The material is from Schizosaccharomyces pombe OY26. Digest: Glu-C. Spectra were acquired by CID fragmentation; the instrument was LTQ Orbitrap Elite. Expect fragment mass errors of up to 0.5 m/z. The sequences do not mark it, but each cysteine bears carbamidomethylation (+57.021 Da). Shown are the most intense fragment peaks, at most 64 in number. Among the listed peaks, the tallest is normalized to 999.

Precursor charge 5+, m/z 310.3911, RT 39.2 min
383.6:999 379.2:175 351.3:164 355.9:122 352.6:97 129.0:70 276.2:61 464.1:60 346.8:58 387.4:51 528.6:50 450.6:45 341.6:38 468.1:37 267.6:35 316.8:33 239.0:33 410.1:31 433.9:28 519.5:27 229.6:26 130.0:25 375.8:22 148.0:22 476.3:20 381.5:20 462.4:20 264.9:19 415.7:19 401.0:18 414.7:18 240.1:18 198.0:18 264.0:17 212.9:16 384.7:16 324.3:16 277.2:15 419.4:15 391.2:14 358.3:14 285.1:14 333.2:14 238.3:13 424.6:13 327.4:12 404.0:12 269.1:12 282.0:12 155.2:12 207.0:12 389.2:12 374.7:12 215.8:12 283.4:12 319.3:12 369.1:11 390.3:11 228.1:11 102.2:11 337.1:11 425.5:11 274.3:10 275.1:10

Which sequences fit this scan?
QGVRKIYVKSIKE [confident]

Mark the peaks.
[(352.6, "y6++"), (276.2, "y2+"), (433.9, "y7++"), (148.0, "y1+"), (476.3, "y4+")]